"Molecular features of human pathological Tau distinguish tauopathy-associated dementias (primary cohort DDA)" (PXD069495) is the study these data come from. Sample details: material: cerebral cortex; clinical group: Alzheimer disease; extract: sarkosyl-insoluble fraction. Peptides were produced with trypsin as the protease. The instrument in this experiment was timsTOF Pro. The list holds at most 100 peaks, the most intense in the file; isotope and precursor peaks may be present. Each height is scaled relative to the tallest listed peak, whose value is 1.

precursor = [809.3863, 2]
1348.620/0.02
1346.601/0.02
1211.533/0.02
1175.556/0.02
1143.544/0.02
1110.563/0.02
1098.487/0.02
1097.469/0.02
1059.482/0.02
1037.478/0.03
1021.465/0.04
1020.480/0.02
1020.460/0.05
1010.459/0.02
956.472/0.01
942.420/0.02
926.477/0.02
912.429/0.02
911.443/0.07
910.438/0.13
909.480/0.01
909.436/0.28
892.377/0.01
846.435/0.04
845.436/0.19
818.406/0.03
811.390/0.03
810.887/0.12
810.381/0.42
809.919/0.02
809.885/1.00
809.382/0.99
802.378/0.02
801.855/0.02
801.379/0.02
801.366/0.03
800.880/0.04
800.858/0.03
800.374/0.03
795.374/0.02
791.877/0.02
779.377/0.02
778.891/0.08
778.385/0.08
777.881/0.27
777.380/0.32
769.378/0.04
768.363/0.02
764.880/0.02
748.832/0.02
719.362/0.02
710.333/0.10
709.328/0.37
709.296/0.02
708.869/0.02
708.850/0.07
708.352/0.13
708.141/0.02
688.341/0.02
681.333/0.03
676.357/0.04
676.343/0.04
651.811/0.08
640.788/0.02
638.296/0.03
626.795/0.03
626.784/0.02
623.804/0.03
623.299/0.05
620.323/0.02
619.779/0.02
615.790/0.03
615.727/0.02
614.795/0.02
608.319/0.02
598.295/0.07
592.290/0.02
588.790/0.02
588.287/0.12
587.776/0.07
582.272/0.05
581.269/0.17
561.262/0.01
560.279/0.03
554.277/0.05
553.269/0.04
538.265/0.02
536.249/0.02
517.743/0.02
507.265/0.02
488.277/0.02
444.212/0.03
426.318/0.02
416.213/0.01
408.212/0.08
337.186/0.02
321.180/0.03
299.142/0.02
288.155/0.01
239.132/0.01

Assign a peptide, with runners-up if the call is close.
SDIGAHQPGM[+15.9949]SLSSSK, 0.99

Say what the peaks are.
321.180: y3; 408.212: y4; 608.319: y6; 909.436: y9; 587.776: y11++; 623.299: y12++; 651.811: y13++; 708.352: y14++; 444.212: b5; 581.269: b6; 709.328: b7; 1097.469: b11; 845.436: y9-CH4SO; 1020.460: y10-NH3; 1110.563: y11-CH4SO; 676.357: y14-CH4SO++; 640.788: b13-NH3++; 288.155: a3; 416.213: a5; 681.333: a7; 777.380: p-CH4SO++; 800.374: p-H2O++; 809.382: p++; 582.272: b6 iso1; 623.804: y12++ iso1; 708.850: y14++ iso1; 710.333: b7 iso1; 777.881: p-CH4SO++ iso1; 778.385: p-CH4SO++ iso2; 778.891: p-CH4SO++ iso3; 800.880: p-H2O++ iso1; 801.379: p-H2O++ iso2; 809.885: p++ iso1; 810.381: p++ iso2; 810.887: p++ iso3; 846.435: y9-CH4SO iso1; 910.438: y9 iso1; 911.443: y9 iso2; 1021.465: y10-NH3 iso1

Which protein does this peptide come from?
Septin-8 (SEPTIN8, Q92599), residues 431 to 446.

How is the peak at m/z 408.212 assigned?
The m/z 408.212 peak is y4, meaning the last 4 residues (SSSK), charge 1+.

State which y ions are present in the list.
y3, y4, y6, y9, y11, y12, y13 and y14.